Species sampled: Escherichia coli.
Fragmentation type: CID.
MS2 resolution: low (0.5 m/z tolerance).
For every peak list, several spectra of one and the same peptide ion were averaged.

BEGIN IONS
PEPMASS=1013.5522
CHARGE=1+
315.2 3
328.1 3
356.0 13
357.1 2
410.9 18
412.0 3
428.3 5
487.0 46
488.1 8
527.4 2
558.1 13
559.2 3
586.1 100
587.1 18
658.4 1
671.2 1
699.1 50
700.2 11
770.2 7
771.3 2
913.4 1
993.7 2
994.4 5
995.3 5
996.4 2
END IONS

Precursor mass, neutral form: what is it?
1012.545 Da [(m/z − 1.00728) × 1].

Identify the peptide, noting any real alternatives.
1. Q(-17.03)MIMVLAPK [99%]

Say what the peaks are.
b3 at 356.0 | b4 at 487.0 | b5 at 586.1 | b6 at 699.1 | b7 at 770.2 | a3 at 328.1 | a5 at 558.1 | precursor-18 at 995.3 | b3 iso1 at 357.1 | b4 iso1 at 488.1 | b5 iso1 at 587.1 | b6 iso1 at 700.2 | b7 iso1 at 771.3